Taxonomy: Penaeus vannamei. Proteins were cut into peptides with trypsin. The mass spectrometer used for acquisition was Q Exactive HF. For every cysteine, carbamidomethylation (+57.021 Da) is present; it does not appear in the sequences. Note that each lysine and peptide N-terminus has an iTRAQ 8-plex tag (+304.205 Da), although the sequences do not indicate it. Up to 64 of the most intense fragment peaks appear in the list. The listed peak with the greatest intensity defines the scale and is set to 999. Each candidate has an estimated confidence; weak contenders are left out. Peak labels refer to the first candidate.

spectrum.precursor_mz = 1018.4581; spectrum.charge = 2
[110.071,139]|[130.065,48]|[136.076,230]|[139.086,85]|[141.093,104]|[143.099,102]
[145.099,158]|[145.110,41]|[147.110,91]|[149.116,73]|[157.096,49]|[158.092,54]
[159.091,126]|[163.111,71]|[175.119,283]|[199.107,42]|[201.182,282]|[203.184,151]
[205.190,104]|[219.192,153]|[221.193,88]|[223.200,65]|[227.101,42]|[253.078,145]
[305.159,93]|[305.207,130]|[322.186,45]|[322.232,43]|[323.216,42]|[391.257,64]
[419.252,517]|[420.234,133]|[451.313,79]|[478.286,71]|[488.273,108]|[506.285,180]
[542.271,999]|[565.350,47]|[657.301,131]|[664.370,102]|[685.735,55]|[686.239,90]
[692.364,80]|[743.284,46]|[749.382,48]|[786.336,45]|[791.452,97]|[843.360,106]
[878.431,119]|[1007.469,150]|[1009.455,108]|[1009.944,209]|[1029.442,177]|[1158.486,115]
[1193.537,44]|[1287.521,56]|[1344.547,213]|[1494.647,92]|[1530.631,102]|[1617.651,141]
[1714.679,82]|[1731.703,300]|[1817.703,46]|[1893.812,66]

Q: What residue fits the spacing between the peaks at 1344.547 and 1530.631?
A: The gap comes to 186.084. The residue that fits is tryptophan (W), residue mass 186.079.

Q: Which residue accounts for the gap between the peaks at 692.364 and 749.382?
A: The match is glycine (G): gap 57.018, residue mass 57.021.

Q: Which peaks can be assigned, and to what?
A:
imm. Y: 136.076
y(1)-NH3: 158.092
imm. W: 159.091
y(1): 175.119
y(2)-NH3: 305.159
y(2): 322.186
a(1): 391.257
b(1): 419.252
a(2): 478.286
b(2)-H2O: 488.273
b(2): 506.285
y(4): 542.271
y(5): 657.301
a(3): 664.370
b(3): 692.364
b(4): 749.382
y(6): 786.336
y(7): 843.360
b(5): 878.431
b(6): 1007.469
precursor-H2O^2: 1009.455
precursor-NH3^2: 1009.944
y(8): 1029.442
y(9): 1158.486
b(7): 1193.537
y(10): 1287.521
y(11): 1344.547
b(10): 1494.647
y(12): 1530.631
y(13): 1617.651

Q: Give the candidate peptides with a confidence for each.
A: NSWGEEWGEDGYFR
Est. probability: 99%

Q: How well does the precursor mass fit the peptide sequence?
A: Against the calculated m/z of 1018.4580, the error is +0.1 ppm.

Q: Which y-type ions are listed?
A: y1, y2, y4, y5, y6, y7, y8, y9, y10, y11, y12 and y13.

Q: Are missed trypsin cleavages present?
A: None.